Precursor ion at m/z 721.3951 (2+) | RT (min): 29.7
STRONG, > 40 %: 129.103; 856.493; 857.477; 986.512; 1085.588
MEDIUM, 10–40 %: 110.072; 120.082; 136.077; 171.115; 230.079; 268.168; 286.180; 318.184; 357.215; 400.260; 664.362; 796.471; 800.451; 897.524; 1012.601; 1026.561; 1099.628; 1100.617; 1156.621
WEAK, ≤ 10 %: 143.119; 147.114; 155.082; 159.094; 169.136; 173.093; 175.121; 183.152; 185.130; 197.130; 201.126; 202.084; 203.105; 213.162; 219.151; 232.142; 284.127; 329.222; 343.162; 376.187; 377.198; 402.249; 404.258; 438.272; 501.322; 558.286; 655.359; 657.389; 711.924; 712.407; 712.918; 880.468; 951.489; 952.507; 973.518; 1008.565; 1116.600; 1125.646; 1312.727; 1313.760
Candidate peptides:
- ATLAVEGPMAVVAGR [0.90]
PTMs: none; Molecular formula: C62H108N18O19S; Calculated monoisotopic mass: 1440.7759 Da; Precursor error: -0.2 ppm; Bonds covered: 10 of 14; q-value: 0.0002; Neutral mass: 1440.776 Da
Fragment assignments: {"857.477": "y9", "986.512": "y10", "1085.588": "y11", "800.451": "y8", "268.168": "b3-H2O", "357.215": "b4", "1156.621": "y12", "286.180": "b3", "175.121": "y1", "329.222": "a4", "402.249": "y4", "501.322": "y5", "438.272": "b5-H2O", "284.127": "internal EGP", "173.093": "b2", "155.082": "b2-H2O", "232.142": "y2"}
Probable second peptide in the scan: AVFVETPSNPLLR/2 at m/z 721.91, with b2 171.115, b3 318.184, y7 796.471, y8 897.524, y9 1026.561

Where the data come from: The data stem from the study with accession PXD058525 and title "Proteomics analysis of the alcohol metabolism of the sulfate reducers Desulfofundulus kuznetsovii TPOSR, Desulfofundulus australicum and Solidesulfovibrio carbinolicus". Sample conditions: material: cells; genotype: wild type; treatment: electron donor: ethanol; dose: 20 mM; medium: sulfate basal medium with cobalt and vitamin B12; time: mid-exponential phase. Proteins were subjected to digestion with trypsin. These are HCD spectra acquired on Orbitrap Exploris 480.